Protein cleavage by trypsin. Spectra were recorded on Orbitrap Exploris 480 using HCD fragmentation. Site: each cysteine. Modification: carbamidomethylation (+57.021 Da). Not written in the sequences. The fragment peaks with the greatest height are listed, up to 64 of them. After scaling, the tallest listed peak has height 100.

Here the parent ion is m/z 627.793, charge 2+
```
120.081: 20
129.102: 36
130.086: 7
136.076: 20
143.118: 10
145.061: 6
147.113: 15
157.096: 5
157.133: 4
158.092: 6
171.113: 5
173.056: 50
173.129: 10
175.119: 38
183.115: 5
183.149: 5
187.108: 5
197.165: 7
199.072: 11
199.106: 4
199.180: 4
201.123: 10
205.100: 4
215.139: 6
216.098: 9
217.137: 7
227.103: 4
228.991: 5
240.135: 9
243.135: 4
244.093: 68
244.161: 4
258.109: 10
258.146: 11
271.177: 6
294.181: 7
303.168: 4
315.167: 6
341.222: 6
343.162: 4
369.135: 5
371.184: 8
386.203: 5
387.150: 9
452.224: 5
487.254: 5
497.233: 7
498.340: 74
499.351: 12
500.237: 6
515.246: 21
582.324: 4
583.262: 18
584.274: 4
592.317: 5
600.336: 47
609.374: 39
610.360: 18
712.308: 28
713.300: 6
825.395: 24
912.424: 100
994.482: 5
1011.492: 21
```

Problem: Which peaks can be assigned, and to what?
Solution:
mz,ion
136.076,Imm-Y
143.118,int(AV-CO)
145.061,a2+
158.092,y1-NH3+
171.113,int(AV)
173.056,b2+
173.129,int(SL-CO)
175.119,y1+
183.115,int(SL-H2O)
187.108,int(VS)
201.123,int(SL)
215.139,int(LE-CO)
216.098,a3+
240.135,int(AVS-H2O)
243.135,int(LE)
244.093,b3+
258.146,int(AVS)
315.167,a4+
343.162,b4+
452.224,y3+
583.262,y4+
712.308,y5+
825.395,y6+
912.424,y7+
1011.492,y8+

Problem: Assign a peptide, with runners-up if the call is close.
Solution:
1. DGAVSLEMNYR | 99%